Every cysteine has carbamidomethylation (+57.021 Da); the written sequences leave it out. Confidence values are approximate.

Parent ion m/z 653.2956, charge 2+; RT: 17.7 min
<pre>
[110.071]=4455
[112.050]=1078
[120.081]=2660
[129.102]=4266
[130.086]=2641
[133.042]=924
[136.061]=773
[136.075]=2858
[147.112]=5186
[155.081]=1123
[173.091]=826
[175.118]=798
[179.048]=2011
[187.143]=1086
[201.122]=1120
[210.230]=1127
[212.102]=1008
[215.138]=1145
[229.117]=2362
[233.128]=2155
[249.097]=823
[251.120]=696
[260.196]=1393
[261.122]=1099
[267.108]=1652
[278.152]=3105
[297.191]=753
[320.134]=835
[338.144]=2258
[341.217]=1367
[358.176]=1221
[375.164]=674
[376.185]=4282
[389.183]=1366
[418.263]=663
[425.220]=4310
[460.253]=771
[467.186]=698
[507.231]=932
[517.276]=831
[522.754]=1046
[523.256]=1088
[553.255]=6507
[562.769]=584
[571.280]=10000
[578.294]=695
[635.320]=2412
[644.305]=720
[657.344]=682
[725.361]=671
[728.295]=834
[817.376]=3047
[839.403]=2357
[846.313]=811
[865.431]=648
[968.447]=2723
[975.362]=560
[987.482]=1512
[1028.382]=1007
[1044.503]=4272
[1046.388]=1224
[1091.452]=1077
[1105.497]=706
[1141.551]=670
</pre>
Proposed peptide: AEHENFCSAIK [99%]
Chemical formula: C55H84N16O19S
Mass error: -4.0 ppm
Intensity explained: 38%
Cleavages seen: 9 of 10
Source protein: Myotrophin-like (LOC116294760, A0A6P8HS28)
Location: 9-19
Observed mass: 1304.577 Da
Identified fragments: y9++ at 553.255, y1 at 147.112, imm. H at 110.071, y1-H2O at 129.102, y8 at 968.447, imm. F at 120.081, y1-NH3 at 130.086, y7 at 839.403, b3 at 338.144, y2 at 260.196, b9 at 1046.388, b9-H2O at 1028.382, imm. C(cam) at 133.042, b3-H2O at 320.134, b6 at 728.295, a2 at 173.091, y9 at 1105.497, b4 at 467.186, y5 at 578.294, y6 at 725.361, y4 at 418.263, b8 at 975.362

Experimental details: Sample organism: Actinia fragacea. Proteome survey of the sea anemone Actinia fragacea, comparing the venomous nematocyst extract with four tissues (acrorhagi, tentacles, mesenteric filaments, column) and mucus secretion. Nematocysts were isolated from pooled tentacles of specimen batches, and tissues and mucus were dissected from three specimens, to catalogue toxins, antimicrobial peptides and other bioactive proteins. Digestion was done with trypsin. The spectra come from Q Exactive HF, and fragmentation was by HCD.